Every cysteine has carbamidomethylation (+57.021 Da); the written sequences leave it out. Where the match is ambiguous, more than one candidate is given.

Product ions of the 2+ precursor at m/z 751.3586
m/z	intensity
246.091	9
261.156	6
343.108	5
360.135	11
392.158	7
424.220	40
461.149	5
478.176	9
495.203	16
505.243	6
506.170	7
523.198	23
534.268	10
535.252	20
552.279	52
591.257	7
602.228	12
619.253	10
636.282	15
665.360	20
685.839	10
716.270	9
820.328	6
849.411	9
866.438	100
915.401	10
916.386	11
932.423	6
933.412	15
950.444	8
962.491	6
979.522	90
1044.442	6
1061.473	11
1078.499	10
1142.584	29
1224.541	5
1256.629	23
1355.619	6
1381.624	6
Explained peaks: 261.156 [y2 +NK]; 424.220 [y3 +Y]; 552.279 [y4 +Q]; 665.360 [y5 +I]; 866.438 [y7 +NS]; 979.522 [y8 +L]; 1142.584 [y9 +Y]; 1256.629 [y10 +N]; 685.839 [y11²⁺ +N]; 246.091 [b2 +MN]; 360.135 [b3 +N]; 523.198 [b4 +Y]; 636.282 [b5 +L]; 950.444 [b8 +NSI]; 1078.499 [b9 +Q]; 1355.619 [b11 +YN]; 534.268 [y4-H2O]; 535.252 [y4-NH3]; 849.411 [y7-NH3]; 962.491 [y8-NH3]; 343.108 [b3-NH3]; 506.170 [b4-NH3]; 619.253 [b5-NH3]; 820.328 [b7-NH3]; 932.423 [b8-H2O]; 933.412 [b8-NH3]; 1061.473 [b9-NH3]; 1224.541 [b10-NH3]; 495.203 [a4]; 392.158 [int. NNY]; 505.243 [int. NNYL]
Sequence: MNNYLNSIQYNK
Probability: 99%
PTMs: none | Chemical formula: C65H100N18O21S | Calculated monoisotopic mass: 1500.7031 Da | Matched intensity: 89% | Backbone bonds with an ion: 10 of 11 | Protein match: Merozoite surface protein MSA180 (PF3D7_1014100, Q8IJQ4) | Location: 1131-1142 | Measured neutral mass: 1500.703 Da

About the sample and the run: Sampled organism(s): Plasmodium falciparum 3D7. Sample conditions: material: schizonts (in human erythrocytes); extract: anti-HA immunoprecipitate, SDS-PAGE gel band; fraction: gel band I. Digestion enzyme: trypsin. Tandem mass spectra were obtained on Orbitrap Fusion Lumos by means of CID fragmentation.